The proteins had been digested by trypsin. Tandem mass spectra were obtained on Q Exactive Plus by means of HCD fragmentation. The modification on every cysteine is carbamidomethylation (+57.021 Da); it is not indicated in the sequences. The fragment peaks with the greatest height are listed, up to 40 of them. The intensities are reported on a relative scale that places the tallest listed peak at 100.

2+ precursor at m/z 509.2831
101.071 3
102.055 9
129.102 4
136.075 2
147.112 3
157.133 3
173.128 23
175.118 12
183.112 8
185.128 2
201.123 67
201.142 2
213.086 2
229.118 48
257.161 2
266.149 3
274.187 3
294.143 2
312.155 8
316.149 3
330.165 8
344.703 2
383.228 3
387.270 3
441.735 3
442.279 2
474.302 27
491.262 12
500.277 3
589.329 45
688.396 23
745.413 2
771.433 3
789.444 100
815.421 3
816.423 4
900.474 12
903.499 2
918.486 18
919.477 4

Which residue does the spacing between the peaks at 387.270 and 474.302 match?
Gap of 87.032 observed, consistent with residue mass 87.032 for serine (S).

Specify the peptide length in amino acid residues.
A total of 9 residues.

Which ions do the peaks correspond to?
102.055 (imm E) | 175.118 (y1) | 201.123 (a2) | 229.118 (b2) | 257.161 (y2-NH3) | 274.187 (y2) | 312.155 (b3-H2O) | 316.149 (int TVD) | 330.165 (b3) | 344.703 (y6(2+)) | 387.270 (y3) | 474.302 (y4) | 500.277 (parent-H2O(2+)) | 589.329 (y5) | 688.396 (y6) | 771.433 (y7-H2O) | 789.444 (y7) | 900.474 (y8-H2O) | 918.486 (y8)

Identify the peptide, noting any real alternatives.
  VETVDSLVR (very high, 99%)

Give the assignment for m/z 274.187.
The peak at m/z 274.187 is the ion y2, which here means the last 2 residues (VR), charge 1+.

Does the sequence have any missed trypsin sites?
Missed cleavages: none.

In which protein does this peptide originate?
AMMECR1 domain-containing protein (Mp_6g12920, A0AAF6BRG7), residues 148 to 156.